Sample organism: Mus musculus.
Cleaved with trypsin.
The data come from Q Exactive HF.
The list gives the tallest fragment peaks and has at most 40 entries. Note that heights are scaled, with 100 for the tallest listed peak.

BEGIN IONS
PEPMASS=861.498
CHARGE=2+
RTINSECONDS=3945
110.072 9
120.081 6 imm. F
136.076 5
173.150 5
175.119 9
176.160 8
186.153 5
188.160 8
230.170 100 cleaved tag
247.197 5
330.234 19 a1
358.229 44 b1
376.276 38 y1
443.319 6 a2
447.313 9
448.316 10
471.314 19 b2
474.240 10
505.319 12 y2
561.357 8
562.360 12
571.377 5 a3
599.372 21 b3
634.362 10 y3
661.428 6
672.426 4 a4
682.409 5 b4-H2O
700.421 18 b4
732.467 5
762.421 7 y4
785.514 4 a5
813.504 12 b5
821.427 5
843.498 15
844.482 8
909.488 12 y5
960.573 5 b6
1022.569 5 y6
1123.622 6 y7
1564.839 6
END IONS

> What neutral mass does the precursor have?
It comes to 1720.981 Da, via (m/z − 1.00728) × 2.

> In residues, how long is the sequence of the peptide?
10 residues.

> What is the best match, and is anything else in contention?
(tmt)-QLQTLFQEEK(tmt)
Conf.: confident, 99%
Runners-up: n/a

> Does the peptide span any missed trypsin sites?
Zero missed sites.